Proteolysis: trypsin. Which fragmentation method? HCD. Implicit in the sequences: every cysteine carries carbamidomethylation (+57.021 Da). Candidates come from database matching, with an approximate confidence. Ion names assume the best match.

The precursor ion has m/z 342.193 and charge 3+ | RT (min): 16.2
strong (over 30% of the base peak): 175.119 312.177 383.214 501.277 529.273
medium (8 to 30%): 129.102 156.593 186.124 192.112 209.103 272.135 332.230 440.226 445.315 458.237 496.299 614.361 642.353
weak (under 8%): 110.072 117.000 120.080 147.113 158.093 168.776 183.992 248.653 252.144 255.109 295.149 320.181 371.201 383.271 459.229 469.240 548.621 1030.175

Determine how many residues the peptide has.
It contains 9 residues.

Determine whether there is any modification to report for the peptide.
No, none.

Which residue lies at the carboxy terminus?
That is arginine (R).

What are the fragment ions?
- y1 +R, 175.119
- y2 +H, 312.177
- y2++, 156.593
- y3 +A, 383.214
- y3++, 192.112
- y4 +I, 496.299
- y4++, 248.653
- b2 +DR, 272.135
- b3 +V, 371.201
- b4 +S, 458.237
- b5 +A, 529.273
- b6 +I, 642.353
- y1-NH3, 158.093
- y2-NH3, 295.149
- b2-NH3, 255.109
- b4-H2O, 440.226
- a5, 501.277
- a6, 614.361
- internal AH, 209.103
- imm. H, 110.072

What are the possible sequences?
DRVSAIAHR
Confidence: confident

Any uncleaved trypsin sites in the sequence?
Number missed: 1, directly after R2.

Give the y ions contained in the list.
y1, y2, y3 and y4.

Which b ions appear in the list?
b2, b3, b4, b5 and b6.

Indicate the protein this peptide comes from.
Glycerophosphodiester phosphodiesterase 1 (Gde1, Q9JL56, Mus musculus), residues 63 to 71.